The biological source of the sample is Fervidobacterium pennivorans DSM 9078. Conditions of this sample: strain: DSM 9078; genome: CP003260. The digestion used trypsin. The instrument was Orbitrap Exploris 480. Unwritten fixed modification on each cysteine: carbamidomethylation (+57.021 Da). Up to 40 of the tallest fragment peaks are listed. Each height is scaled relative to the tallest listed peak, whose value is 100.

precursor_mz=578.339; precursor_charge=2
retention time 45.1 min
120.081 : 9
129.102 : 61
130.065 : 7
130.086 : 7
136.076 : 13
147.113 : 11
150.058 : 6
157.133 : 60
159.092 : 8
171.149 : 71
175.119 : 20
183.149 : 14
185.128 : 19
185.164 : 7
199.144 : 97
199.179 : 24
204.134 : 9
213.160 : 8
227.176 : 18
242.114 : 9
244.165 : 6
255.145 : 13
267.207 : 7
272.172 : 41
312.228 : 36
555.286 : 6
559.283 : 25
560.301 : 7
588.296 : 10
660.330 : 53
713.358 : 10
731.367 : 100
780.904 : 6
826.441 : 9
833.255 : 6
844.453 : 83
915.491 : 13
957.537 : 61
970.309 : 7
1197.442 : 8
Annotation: y1 at 175.119, y2 at 272.172, y5 at 559.283, y6 at 660.330, y7 at 731.367, y8 at 844.453, y9 at 957.537, b2 at 199.144, b3 at 312.228, y2-NH3 at 255.145, y7-H2O at 713.358, y8-H2O at 826.441, a2 at 171.149, internal LA-CO at 157.133, internal LA at 185.128, internal VI-CO at 185.164, internal IL-CO at 199.179, internal VI at 213.160, internal IL at 227.176
Peptide matches: {"VVILATGTEPR": "confident"}
PTMs: none | Molecular formula: C51H90N14O16 | Monoisotopic mass: 1154.6659 Da | Matched intensity: 77% | Source protein: Thioredoxin reductase (Ferpe_1185, H9UCN5) | Residues: 120-130 | Protein's organism: Fervidobacterium pennivorans | Order not shown by the fragments: G7-E9